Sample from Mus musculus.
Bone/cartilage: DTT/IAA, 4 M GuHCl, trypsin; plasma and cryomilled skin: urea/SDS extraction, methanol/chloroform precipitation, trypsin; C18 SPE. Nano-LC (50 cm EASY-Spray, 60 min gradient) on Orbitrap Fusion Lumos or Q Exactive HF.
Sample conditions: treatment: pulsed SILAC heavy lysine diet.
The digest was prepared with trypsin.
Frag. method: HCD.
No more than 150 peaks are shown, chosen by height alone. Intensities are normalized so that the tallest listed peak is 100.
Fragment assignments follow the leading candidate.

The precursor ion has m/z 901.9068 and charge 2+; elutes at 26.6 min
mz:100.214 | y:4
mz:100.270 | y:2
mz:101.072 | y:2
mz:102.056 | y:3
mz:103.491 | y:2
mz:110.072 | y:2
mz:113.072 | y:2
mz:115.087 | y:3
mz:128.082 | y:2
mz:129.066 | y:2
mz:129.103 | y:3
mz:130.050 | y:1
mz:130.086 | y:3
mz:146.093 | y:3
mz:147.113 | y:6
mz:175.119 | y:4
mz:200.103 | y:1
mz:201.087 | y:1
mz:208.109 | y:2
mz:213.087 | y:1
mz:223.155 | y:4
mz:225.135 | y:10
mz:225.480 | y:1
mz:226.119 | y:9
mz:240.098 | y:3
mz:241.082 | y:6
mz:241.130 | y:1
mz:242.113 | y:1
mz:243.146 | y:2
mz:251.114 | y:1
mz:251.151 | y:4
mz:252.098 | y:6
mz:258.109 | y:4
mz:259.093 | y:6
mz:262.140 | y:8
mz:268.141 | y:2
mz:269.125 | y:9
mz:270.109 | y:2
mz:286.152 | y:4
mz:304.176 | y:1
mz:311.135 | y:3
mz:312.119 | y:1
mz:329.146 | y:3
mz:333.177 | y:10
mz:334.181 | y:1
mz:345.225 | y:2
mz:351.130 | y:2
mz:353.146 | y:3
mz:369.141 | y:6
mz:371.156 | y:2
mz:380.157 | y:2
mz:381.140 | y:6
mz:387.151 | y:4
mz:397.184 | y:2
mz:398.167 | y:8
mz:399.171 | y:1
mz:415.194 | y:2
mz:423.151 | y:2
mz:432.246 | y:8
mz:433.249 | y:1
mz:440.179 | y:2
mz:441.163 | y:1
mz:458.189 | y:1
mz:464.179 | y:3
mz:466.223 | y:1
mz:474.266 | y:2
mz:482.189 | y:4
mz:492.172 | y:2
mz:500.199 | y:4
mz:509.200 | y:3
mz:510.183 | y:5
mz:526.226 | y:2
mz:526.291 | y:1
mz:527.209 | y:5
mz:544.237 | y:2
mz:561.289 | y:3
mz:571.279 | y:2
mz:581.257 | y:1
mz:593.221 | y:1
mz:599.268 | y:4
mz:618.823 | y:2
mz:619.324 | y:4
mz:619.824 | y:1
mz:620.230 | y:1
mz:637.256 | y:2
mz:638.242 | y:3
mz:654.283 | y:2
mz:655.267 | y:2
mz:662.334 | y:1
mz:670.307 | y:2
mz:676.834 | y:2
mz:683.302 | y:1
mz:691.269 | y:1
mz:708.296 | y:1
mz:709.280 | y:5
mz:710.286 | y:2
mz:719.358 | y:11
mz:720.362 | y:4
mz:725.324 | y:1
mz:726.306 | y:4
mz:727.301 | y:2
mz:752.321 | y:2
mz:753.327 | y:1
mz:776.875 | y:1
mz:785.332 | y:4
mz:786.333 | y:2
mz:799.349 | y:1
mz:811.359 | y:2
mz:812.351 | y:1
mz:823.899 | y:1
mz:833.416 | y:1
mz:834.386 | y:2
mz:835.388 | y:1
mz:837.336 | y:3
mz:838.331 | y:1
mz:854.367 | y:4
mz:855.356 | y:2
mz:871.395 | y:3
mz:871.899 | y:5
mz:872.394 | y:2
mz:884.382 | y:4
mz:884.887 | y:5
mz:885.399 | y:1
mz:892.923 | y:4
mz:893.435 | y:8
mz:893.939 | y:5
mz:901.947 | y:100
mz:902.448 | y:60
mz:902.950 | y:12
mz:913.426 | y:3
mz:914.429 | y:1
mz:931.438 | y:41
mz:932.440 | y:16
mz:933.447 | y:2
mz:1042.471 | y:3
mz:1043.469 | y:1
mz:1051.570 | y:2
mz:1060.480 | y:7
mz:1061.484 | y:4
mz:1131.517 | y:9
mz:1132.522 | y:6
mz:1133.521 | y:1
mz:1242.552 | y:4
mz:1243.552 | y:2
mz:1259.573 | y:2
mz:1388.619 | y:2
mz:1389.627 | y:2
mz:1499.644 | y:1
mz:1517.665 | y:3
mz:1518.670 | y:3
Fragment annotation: 101.072 (a1); 102.056 (imm(E)); 129.103 (y1-H2O); 130.086 (y1-NH3); 147.113 (y1); 200.103 (int. QA); 201.087 (int. AE); 213.087 (int. PD); 240.098 (int. EQ-H2O); 241.082 (int. EE-H2O); 258.109 (int. EQ); 259.093 (int. EE); 262.140 (y2); 268.141 (b2-H2O); 269.125 (b2-NH3); 270.109 (int. PDG); 286.152 (b2); 311.135 (int. EQA-H2O); 329.146 (int. EQA); 333.177 (y3); 334.181 (y3 isotope); 369.141 (int. EEQ-H2O); 371.156 (int. PDGT); 387.151 (int. EEQ); 397.184 (b3-H2O); 398.167 (b3-NH3); 399.171 (b3-NH3 isotope); 415.194 (b3); 432.246 (y4); 433.249 (y4 isotope); 458.189 (int. EEQA); 466.223 (y9++); 500.199 (int. PDGTE); 526.226 (b4-H2O); 527.209 (b4-NH3); 544.237 (b4); 561.289 (y5); 599.268 (int. PDGTEV); 654.283 (b5-H2O); 655.267 (b5-NH3); 662.334 (y6); 719.358 (y7); 720.362 (y7 isotope); 725.324 (b6-H2O); 726.306 (b6-NH3); 834.386 (y8); 835.388 (y8 isotope); 854.367 (b7-H2O); 855.356 (b7-NH3); 913.426 (y9-H2O); 914.429 (y9-H2O isotope); 931.438 (y9); 932.440 (y9 isotope); 933.447 (y9 2nd isotope); 1042.471 (y10-H2O); 1043.469 (y10-H2O isotope); 1060.480 (y10); 1061.484 (y10 isotope); 1131.517 (y11); 1132.522 (y11 isotope); 1133.521 (y11 2nd isotope); 1242.552 (y12-NH3); 1243.552 (y12-NH3 isotope); 1259.573 (y12); 1388.619 (y13); 1389.627 (y13 isotope); 1499.644 (y14-H2O); 1517.665 (y14); 1518.670 (y14 isotope)
Rank 1: QR[+0.9840]EEQAEPDGTEVADK
Confidence: 90%
Modifications: citrullination on R2
Formula: C72H115N21O33
Theoretical neutral mass: 1801.7966 Da
Order not fixed by the main ion series: Q1-R2